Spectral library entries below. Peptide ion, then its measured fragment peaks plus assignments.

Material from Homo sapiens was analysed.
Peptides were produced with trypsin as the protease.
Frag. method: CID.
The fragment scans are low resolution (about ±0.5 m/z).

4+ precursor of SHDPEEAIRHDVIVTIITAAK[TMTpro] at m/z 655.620
388.25;1
450.59;2
451.36;21 y1+
452.31;4 y1+ 13C
522.43;25 y2+
523.46;5 y2+ 13C
544.85;1
561.82;3
567.88;2
593.48;4 y3+
598.71;1
599.53;6
605.35;3
619.95;1
640.13;5
640.89;2
643.08;10
643.76;1
670.71;26 b18-H2O+++ or b18-NH3+++
671.40;7
676.76;21 b18+++
677.58;2
685.14;2
694.41;100 y4+
695.40;6
696.27;1
700.38;15 b19+++
701.45;1
718.18;2
724.19;49 b20+++ or y11++
725.27;2
727.99;1
730.34;1
800.11;1
841.61;2
842.45;1
850.72;2
879.57;1
893.17;1
907.36;4
908.21;2
963.88;4
964.58;4
1005.38;2
1014.14;1
1050.06;1
Certainty: 0.99

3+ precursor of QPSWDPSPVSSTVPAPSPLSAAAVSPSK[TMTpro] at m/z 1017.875
451.42;8 y1+
538.41;6 y2+
634.58;6
635.50;98 y3+
636.51;24 y3+ 13C
721.60;7
722.53;80 y4+
723.49;24 y4+ 13C
758.48;7 y13++
759.19;8
792.57;8
794.42;5
821.60;20 y5+
822.58;7 y5+ 13C
837.66;5
842.84;100 y15++
843.71;11
863.53;13
864.63;6
892.71;11 y6+
893.69;5 y6+ 13C
897.83;6
915.89;6
927.93;7
929.46;5
946.05;5
962.64;20
963.69;16 y7+
964.74;5 y7+ 13C
973.66;6
983.35;5
986.29;36 y18++
994.62;10 b9+
995.65;5 b9+ 13C
996.98;5
1001.14;5
1002.19;5
1031.67;5
1049.72;24
1050.70;15
1055.64;5
1072.35;5
1080.53;5 b22++
1081.32;16
1090.66;5
1107.57;6
1116.48;46 b23++
1117.26;10
1157.10;11
1166.04;70 b24++
1166.83;26
1182.39;6
1195.42;5
1200.50;13
1201.21;8
1209.57;76 b25++
1210.40;23
1269.72;7 b12+
1351.76;5 b13-NH3+
1368.81;69 b13+
1369.79;56 b13+ 13C
1370.85;13
1536.91;8 b15+
1537.94;8 b15+ 13C
Certainty: 0.98